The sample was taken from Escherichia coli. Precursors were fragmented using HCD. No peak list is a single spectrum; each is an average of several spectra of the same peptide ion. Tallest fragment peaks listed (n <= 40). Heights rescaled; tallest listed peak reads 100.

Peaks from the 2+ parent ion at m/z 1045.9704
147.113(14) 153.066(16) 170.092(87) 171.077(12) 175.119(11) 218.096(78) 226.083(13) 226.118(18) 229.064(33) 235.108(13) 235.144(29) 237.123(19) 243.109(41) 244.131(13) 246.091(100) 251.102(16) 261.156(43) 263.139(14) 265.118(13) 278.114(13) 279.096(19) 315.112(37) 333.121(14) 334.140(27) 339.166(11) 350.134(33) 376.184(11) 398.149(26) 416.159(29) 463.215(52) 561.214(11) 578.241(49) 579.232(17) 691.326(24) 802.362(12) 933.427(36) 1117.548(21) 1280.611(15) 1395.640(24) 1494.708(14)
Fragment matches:
- y1 +K, 147.113
- y2 +N, 261.156
- y3 +D, 376.184
- y4 +S, 463.215
- y5 +D, 578.241
- y6 +I, 691.326
- y8 +NQ, 933.427
- y10 +AI, 1117.548
- y11 +Y, 1280.611
- y12 +D, 1395.640
- y13 +V, 1494.708
- b2 +NM, 246.091
- b3 +S, 333.121
- y2-NH3, 244.131
- y5-NH3, 561.214
- y7-NH3, 802.362
- b2-NH3, 229.064
- b3-H2O, 315.112
- b4-H2O, 416.159
- a2, 218.096
- int. YA, 235.108
- int. YV-CO, 235.144
- int. TY-CO, 237.123
- int. NQ, 243.109
- int. DY-CO, 251.102
- int. YV, 263.139
- int. TY, 265.118
- int. DY, 279.096
- int. DYA, 350.134
Match: NMSTYVDYAINQIDSDNK
Match probability: 0.99
PTMs: none
Molecular formula: C88H135N23O34S
Calculated mass: 2089.9262 Da
Explained intensity: 77%
Residues the ladder does not order: N1-M2, T4-Y5, A9-I10, N11-Q12